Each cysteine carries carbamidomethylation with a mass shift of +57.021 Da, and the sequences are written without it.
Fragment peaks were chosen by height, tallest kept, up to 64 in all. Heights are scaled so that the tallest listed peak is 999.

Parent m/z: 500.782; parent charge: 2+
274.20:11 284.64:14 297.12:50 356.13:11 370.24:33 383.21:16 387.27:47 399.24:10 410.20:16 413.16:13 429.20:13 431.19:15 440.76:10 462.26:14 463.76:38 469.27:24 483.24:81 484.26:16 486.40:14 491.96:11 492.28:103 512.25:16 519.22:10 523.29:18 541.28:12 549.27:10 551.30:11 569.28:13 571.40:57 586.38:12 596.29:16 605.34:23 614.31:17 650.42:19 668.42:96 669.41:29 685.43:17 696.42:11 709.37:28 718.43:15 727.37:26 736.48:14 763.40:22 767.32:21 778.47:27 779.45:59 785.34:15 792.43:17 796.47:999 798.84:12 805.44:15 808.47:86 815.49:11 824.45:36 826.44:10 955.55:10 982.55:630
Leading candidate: GFVYFIVR, 70%; else other, 30%
Annotation: 370.24 -> y3-NH3, 387.27 -> y3, 410.20 -> int(FVY), 463.76 -> y7-NH3²⁺, 492.28 -> precursor-NH3²⁺, 523.29 -> int(VYFI), 596.29 -> b5-H2O, 614.31 -> b5, 709.37 -> b6-H2O, 727.37 -> b6, 779.45 -> y6-NH3, 796.47 -> y6, 826.44 -> b7

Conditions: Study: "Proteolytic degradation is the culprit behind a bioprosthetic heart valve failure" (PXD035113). Species of origin: Homo sapiens. enzyme=trypsin. Spectra were acquired on maXis.